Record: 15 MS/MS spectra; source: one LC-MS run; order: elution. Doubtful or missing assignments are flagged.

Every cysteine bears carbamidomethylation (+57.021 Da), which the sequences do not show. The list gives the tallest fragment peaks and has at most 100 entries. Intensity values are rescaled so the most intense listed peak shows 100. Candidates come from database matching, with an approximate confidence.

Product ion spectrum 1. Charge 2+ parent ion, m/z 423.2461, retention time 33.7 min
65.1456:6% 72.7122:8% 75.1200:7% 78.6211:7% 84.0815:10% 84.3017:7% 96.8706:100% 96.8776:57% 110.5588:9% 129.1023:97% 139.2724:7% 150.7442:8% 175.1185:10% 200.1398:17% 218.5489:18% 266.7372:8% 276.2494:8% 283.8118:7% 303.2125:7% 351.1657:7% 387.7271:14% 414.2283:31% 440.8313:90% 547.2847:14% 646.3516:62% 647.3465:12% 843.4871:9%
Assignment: AKVDEKR (highly likely, 95%)
Assignments:
* 84.0815 = imm(K-NH3)
* 175.1185 = y1+
* 200.1398 = b2+
* 303.2125 = y2+
* 387.7271 = y6++
* 414.2283 = b4+
* 547.2847 = y4+
* 646.3516 = y5+

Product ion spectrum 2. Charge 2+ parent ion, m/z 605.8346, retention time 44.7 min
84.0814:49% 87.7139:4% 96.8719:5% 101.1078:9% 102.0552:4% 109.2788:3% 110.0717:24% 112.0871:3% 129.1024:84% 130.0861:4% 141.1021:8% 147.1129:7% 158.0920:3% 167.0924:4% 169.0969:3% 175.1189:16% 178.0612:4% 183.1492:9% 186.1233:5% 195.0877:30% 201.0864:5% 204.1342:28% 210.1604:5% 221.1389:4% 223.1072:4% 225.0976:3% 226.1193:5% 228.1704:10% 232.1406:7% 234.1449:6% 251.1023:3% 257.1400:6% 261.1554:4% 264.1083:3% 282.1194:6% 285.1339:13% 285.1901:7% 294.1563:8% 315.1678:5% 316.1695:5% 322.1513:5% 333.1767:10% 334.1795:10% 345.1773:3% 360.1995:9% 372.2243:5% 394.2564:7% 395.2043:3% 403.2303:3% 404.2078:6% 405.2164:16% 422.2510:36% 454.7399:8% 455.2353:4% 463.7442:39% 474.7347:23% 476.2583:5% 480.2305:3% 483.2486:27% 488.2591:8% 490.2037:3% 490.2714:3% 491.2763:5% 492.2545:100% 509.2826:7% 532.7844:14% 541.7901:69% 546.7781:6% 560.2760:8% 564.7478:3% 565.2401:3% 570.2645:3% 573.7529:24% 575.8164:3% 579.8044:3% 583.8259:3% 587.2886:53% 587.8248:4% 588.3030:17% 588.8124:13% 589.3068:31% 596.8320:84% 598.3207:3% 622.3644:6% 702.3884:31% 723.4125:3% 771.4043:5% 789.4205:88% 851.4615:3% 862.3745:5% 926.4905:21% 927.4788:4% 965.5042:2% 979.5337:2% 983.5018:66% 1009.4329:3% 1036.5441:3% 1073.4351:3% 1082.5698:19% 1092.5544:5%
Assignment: not identified

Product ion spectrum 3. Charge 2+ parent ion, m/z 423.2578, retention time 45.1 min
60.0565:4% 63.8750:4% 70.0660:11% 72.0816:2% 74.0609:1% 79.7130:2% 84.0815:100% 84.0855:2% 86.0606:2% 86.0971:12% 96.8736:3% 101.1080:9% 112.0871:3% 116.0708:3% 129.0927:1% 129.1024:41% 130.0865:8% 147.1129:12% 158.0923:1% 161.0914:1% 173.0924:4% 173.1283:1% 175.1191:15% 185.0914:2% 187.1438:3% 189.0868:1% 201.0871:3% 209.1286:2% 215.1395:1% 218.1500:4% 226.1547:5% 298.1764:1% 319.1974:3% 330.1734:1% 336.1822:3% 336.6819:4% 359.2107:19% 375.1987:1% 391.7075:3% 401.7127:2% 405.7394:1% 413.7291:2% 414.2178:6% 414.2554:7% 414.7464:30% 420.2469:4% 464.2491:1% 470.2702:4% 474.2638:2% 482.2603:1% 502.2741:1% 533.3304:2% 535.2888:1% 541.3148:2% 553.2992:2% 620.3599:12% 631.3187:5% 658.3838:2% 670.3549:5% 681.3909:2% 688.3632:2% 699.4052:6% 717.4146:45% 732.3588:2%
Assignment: unidentified

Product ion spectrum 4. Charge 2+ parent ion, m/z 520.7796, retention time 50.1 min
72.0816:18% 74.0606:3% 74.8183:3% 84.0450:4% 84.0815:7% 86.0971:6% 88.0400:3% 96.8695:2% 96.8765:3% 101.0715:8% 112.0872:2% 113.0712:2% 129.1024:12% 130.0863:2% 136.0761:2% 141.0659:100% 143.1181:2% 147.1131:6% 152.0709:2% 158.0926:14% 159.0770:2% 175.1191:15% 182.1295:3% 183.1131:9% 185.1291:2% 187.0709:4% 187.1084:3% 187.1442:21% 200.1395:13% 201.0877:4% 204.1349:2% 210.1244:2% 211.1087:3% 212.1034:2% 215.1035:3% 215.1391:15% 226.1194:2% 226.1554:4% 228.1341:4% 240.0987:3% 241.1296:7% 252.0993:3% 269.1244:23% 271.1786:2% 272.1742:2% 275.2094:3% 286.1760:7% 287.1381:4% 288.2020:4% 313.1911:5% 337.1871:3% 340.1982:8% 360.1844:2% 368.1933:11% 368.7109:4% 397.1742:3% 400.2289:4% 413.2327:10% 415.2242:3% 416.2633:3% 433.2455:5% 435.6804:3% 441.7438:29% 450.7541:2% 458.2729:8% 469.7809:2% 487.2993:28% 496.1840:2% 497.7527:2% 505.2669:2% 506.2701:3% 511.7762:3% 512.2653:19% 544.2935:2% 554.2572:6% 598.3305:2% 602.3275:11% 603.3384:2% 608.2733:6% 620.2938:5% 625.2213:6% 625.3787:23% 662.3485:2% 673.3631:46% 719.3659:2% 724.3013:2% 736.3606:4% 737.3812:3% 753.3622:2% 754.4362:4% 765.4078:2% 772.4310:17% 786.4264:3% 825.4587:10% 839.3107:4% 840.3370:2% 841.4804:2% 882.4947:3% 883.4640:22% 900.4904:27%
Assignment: no peptide assigned

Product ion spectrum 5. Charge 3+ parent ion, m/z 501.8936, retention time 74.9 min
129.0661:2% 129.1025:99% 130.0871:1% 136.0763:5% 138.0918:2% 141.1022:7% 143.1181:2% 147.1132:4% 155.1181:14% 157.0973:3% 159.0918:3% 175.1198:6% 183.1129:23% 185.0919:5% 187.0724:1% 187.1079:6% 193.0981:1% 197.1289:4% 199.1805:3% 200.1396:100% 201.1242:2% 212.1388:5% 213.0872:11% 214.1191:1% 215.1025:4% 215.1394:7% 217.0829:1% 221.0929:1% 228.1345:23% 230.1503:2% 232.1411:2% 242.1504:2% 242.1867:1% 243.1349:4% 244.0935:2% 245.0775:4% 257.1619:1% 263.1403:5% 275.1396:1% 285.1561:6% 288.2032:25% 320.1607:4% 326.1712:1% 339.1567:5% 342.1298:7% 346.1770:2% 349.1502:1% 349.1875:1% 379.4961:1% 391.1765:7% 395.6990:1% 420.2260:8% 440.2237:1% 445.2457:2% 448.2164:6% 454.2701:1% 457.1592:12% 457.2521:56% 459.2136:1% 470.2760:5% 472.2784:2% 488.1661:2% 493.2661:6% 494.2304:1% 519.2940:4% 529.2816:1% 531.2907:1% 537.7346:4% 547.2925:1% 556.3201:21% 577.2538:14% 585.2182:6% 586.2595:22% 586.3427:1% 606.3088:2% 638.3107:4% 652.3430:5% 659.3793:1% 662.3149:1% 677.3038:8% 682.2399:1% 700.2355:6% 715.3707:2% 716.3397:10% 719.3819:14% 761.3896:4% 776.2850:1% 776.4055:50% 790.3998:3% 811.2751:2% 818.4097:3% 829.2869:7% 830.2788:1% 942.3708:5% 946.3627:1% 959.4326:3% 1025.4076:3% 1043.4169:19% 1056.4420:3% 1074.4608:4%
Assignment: no confident match
Part of the spectrum fits: AGVGYVPQGR (2+, m/z 502.27): b2+ 129.0661, y1+ 175.1198, b3+ 228.1345, y2+ 232.1411, b4+ 285.1561, b5+ 448.2164, y4+ 457.2521, y5+ 556.3201, y6+ 719.3819, y7+ 776.4055

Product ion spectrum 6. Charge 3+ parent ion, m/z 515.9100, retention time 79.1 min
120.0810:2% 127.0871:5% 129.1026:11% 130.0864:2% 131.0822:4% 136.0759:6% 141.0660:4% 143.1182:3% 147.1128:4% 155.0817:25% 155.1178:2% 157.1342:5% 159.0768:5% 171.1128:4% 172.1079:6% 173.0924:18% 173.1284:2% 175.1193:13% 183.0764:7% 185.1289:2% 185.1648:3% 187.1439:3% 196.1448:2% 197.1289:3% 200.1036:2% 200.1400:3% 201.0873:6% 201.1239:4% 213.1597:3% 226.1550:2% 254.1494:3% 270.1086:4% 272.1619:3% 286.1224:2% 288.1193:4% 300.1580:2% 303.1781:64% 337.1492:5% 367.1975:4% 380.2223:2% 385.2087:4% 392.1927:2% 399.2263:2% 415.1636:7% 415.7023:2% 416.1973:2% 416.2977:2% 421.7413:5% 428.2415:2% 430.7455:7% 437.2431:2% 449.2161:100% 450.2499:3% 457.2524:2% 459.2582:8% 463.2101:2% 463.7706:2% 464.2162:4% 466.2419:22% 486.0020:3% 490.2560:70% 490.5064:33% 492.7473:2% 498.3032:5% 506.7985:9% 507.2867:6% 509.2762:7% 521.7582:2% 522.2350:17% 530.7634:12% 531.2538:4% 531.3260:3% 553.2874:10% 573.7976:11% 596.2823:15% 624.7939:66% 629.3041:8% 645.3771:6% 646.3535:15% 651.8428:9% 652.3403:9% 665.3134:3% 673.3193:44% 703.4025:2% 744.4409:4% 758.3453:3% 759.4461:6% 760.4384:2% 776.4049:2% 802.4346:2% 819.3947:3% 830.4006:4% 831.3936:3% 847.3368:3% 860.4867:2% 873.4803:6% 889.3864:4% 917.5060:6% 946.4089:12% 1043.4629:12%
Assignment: EAPGMEPYRPDQR (highly likely, 95%)
Assignments:
* 136.0759 = imm(Y)
* 173.0924 = a2+
* 175.1193 = y1+
* 183.0764 = b2-H2O+
* 201.0873 = b2+
* 286.1224 = PGM internal
* 303.1781 = y2+
* 337.1492 = b4-H2O+
* 415.1636 = PGME internal
* 449.2161 = y11+++
* 466.2419 = y7++
* 521.7582 = y8-H2O++
* 530.7634 = y8++
* 596.2823 = y9++
* 624.7939 = y10++
* 629.3041 = PYRPD internal
* 673.3193 = y11++

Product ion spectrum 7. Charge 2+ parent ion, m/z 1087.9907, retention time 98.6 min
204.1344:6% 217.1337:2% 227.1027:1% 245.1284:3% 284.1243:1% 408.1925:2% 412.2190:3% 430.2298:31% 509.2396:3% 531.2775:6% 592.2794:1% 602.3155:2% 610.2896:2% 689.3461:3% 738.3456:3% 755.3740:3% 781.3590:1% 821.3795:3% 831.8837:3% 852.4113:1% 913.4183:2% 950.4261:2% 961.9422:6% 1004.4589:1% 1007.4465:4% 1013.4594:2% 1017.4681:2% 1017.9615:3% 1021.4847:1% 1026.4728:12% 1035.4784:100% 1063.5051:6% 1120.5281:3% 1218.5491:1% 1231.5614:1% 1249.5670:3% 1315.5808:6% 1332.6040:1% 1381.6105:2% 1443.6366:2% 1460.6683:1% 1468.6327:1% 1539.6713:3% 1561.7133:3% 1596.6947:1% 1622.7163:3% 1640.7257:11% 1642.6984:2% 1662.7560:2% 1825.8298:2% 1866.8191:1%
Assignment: none found

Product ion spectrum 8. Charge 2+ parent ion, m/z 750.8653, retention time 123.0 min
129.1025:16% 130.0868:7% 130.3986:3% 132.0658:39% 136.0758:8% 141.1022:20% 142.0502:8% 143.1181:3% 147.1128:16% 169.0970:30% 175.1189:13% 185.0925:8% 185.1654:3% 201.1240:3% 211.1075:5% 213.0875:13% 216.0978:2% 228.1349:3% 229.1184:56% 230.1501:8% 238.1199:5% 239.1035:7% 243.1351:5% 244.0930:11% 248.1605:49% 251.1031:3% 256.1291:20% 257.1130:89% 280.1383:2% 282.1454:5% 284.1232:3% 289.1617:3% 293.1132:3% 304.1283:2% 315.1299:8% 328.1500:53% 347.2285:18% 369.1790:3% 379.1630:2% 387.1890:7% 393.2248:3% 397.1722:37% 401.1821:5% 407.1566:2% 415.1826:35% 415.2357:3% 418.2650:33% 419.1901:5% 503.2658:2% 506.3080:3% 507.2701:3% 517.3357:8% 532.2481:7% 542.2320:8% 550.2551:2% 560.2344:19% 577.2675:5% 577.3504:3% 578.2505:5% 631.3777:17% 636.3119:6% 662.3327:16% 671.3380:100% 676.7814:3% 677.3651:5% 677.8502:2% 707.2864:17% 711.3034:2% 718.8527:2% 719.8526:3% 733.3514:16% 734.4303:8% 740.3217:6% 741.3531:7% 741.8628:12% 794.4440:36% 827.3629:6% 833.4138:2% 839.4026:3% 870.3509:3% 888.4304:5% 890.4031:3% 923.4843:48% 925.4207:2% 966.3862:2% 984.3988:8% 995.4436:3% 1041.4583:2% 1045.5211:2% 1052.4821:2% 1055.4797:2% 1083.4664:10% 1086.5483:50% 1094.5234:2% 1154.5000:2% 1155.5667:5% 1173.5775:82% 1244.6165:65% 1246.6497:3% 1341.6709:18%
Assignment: no peptide assigned

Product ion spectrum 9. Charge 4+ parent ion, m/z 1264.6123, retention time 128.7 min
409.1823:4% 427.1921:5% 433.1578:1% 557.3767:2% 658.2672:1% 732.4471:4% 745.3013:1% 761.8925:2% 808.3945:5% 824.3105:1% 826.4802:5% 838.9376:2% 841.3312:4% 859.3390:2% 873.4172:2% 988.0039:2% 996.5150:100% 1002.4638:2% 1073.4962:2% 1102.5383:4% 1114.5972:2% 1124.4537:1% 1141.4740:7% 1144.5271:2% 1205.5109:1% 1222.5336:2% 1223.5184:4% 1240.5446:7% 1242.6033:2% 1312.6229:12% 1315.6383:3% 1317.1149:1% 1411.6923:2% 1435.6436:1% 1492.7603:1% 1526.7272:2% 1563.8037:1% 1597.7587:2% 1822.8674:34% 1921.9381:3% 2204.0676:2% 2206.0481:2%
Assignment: no peptide assigned

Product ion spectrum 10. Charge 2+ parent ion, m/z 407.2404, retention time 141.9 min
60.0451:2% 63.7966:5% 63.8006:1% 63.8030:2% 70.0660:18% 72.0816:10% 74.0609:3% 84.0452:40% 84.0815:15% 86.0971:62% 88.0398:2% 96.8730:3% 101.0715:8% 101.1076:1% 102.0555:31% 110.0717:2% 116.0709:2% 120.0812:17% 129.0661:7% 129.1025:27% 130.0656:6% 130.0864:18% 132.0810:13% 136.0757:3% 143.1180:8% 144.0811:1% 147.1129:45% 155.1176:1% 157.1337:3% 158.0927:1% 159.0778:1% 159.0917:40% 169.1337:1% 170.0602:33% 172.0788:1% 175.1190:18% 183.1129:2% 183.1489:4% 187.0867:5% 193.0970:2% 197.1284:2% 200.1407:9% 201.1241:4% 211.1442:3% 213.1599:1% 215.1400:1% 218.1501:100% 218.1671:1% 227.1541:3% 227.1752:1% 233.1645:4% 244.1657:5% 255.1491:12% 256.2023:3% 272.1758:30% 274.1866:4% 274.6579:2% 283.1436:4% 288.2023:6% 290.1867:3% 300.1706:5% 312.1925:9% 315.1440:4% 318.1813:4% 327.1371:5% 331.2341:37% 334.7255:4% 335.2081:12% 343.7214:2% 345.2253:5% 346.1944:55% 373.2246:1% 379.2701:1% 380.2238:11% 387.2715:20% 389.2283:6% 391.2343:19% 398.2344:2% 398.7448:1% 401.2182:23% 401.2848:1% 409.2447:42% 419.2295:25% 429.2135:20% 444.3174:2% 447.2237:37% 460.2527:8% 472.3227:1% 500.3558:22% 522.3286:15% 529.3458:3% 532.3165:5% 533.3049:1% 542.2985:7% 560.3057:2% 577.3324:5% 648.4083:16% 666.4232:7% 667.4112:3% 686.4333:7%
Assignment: unassigned

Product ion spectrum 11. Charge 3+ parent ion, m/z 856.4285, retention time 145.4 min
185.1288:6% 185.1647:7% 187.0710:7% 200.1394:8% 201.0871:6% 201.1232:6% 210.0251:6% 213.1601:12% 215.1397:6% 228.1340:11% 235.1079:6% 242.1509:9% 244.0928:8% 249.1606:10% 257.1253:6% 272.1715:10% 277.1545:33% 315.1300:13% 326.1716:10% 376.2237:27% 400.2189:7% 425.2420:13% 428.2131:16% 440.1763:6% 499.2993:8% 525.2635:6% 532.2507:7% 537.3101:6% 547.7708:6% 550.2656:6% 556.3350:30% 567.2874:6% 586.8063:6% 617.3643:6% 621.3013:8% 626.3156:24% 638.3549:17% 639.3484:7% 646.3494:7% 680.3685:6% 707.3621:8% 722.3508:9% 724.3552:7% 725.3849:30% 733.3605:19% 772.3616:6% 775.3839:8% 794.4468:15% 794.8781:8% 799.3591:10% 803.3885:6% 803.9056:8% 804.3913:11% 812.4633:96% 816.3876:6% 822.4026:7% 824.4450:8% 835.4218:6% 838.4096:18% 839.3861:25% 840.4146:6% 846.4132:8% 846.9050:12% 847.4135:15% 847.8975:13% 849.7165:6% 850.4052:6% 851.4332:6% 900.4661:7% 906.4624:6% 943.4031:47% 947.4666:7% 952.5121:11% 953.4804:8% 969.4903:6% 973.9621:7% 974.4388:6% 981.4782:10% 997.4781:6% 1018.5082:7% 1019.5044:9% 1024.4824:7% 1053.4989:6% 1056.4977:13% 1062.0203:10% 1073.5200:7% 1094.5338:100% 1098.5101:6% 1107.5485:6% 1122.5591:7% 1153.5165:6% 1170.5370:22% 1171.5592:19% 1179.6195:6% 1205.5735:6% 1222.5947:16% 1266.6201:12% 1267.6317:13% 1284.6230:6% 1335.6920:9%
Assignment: no reliable match

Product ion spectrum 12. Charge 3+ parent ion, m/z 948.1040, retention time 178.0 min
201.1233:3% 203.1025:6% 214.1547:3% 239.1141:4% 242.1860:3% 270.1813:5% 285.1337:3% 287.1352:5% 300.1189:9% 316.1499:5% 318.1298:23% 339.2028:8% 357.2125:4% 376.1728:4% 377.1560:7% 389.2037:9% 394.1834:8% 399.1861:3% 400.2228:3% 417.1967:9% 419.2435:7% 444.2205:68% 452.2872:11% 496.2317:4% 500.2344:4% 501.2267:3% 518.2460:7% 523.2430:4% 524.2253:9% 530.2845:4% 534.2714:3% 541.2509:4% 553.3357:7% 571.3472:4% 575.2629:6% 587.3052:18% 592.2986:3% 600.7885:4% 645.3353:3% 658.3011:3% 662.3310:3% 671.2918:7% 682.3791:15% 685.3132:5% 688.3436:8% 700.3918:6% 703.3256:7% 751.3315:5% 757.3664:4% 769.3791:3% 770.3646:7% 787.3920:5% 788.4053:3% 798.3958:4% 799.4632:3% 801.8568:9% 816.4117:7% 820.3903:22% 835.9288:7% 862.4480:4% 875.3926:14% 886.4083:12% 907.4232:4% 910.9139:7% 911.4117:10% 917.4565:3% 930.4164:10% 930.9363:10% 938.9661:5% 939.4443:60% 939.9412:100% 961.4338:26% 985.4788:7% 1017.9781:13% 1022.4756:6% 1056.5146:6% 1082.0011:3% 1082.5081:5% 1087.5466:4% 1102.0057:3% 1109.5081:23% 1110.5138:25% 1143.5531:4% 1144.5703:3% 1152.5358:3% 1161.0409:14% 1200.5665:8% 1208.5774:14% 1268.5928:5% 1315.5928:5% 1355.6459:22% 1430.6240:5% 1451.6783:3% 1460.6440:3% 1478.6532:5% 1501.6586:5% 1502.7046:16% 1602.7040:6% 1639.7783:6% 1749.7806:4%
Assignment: not identified

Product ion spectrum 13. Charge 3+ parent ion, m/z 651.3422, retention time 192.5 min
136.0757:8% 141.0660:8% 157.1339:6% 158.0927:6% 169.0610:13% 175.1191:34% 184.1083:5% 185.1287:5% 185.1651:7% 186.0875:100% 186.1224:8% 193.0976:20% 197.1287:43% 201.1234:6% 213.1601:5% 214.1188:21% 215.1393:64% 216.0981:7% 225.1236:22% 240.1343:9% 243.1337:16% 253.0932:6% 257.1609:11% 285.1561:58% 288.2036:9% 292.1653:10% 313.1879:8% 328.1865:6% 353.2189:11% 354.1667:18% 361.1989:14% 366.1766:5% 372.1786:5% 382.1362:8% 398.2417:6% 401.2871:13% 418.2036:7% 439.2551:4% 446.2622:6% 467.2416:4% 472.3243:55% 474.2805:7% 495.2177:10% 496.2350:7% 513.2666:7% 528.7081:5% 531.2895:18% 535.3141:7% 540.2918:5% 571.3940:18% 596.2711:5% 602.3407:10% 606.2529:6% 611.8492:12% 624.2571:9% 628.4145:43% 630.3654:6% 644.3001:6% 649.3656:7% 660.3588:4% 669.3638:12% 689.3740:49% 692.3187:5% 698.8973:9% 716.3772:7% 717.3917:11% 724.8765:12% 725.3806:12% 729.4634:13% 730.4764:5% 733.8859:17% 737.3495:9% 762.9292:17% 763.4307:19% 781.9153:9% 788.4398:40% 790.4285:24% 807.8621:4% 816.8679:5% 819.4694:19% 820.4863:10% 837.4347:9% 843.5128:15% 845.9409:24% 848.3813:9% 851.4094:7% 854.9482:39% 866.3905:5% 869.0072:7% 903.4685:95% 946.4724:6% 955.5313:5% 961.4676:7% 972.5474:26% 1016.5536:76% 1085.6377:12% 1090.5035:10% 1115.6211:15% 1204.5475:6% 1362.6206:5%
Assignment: no confident match
Part of the spectrum fits: ANVLDVSQLWR (2+, m/z 650.86): y1+ 175.1191, b2+ 186.0875, b3+ 285.1561, y2+ 361.1989, b4+ 398.2417, y3+ 474.2805, b5+ 513.2666, y4+ 602.3407, y5+ 689.3740, y6+ 788.4398, y7+ 903.4685, y8+ 1016.5536, y9+ 1115.6211

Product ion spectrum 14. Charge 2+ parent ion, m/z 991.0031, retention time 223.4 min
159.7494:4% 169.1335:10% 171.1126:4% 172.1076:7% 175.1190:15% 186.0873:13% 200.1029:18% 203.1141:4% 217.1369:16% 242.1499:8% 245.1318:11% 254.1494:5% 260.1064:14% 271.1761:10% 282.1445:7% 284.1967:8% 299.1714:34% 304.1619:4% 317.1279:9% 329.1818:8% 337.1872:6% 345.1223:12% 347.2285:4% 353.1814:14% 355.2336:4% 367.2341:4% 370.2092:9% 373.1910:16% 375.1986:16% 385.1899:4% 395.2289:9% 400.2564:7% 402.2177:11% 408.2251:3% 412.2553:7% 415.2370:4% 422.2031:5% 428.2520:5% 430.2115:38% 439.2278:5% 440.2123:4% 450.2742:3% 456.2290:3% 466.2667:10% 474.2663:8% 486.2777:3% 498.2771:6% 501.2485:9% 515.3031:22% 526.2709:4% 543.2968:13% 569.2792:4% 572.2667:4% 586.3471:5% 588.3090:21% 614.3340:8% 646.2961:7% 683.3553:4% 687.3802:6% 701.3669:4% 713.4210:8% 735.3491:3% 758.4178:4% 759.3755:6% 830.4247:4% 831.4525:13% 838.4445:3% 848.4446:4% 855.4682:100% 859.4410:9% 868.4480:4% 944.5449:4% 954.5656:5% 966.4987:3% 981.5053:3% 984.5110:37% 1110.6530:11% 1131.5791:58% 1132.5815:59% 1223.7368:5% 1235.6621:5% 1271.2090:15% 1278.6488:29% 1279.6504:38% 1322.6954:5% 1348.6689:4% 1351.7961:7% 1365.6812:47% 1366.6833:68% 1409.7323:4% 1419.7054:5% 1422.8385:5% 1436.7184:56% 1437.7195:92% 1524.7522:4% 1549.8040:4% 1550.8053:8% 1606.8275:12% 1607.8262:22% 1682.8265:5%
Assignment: none found
Part of the spectrum fits: LMQGIASFFEPAVNVAER (2+, m/z 990.01): y1+ 175.1190, b2+ 245.1318, y2+ 304.1619, b3+ 373.1910, y3+ 375.1986, b4+ 430.2115, y4+ 474.2663, b5+ 543.2968, y5+ 588.3090, b6+ 614.3340, y6+ 687.3802, b7+ 701.3669, y7+ 758.4178, y8+ 855.4682, y9+ 984.5110, y10+ 1131.5791, y11+ 1278.6488, y12+ 1365.6812, y13+ 1436.7184, y14+ 1549.8040, y15+ 1606.8275

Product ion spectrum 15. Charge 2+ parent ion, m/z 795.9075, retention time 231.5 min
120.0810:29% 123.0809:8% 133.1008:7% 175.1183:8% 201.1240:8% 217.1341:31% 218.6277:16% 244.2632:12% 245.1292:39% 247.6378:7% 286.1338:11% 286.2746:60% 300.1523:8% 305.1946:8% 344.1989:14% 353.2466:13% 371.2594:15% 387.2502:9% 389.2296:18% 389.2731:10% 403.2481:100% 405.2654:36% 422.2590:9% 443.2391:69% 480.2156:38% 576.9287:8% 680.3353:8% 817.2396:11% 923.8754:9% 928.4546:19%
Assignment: unidentified

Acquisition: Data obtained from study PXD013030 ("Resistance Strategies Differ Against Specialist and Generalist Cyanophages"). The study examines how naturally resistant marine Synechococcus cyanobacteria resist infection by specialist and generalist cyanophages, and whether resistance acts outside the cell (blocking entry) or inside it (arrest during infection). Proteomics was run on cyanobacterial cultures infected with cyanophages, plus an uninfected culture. Sample conditions: organism: Synechococcus; treatment: cyanophage infection. The protease here was trypsin. MS2 spectra: HCD, acquired on Q Exactive.